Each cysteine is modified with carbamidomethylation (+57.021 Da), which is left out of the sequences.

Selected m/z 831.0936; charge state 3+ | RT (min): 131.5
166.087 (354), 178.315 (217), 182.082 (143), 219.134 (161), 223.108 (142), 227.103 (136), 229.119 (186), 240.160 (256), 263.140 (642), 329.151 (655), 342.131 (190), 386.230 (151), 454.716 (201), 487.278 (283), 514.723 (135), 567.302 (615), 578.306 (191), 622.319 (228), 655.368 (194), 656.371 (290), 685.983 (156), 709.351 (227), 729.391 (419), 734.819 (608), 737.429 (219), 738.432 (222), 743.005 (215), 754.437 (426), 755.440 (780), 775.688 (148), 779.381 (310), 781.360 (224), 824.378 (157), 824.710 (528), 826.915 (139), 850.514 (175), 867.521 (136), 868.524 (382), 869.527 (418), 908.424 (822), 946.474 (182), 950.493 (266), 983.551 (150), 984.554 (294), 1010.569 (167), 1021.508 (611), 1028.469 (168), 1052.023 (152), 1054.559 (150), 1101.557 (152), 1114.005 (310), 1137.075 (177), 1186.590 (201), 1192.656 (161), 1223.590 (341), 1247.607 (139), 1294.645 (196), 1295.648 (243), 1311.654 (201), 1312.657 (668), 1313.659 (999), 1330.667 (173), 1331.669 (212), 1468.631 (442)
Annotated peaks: none
ID: unidentified

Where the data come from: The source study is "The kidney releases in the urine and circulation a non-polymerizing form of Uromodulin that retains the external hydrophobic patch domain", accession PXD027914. The analysed material came from Homo sapiens. Sample conditions: method: Orbitrap Fusion Lumos, chymotrypsin digest, EThcD. The peptides result from digestion with chymotrypsin. The experiment used HCD for fragmentation.